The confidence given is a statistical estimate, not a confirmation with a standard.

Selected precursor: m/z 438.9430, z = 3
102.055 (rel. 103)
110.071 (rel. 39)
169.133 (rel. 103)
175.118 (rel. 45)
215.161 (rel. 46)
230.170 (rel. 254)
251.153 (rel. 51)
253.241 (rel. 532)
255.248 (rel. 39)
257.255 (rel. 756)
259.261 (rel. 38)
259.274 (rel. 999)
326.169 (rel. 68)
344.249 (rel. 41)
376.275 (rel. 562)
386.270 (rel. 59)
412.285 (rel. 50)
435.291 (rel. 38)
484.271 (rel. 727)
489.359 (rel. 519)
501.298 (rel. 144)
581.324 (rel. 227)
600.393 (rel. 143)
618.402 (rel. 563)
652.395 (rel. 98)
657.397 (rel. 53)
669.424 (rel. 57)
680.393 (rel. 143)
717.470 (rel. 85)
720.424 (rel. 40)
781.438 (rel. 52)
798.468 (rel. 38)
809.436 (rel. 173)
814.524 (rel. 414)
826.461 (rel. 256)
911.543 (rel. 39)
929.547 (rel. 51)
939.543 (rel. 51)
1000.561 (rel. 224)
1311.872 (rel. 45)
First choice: (+229.16)-RDPVELK(+229.16) - 99%
Modifications: a TMT 6/10/11-plex tag on the N-terminus and a TMT 6/10/11-plex tag on K7
Chemical formula: C53[13C]8H105N13[15N]2O16
Monoisotopic mass: 1313.8073 Da
Backbone bonds with an ion: 6 of 6
Fragment matches:
ion	m/z
immonium E	102.055
tag ion	230.170
b2++	251.153
internal PVE	326.169
y1	376.275
b1	386.270
b2-NH3	484.271
y2	489.359
b2	501.298
b3-NH3	581.324
y3-H2O	600.393
y3	618.402
b4-NH3	680.393
y4	717.470
a5	798.468
b5-NH3	809.436
y5	814.524
b5	826.461
y6-H2O	911.543
y6	929.547
b6	939.543

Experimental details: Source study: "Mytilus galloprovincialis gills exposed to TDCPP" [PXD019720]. Material from Mytilus galloprovincialis was analysed. Sample conditions: run type: fraction series; material: gills; mixed conditions: control, solvent control (acetone) and TDCPP 10 µg/L at 7 and 28 days; extract: high pH reversed-phase peptide fraction; fraction: fraction 4. Proteins were proteolysed with trypsin. The mass spectrometer was LTQ Orbitrap Elite.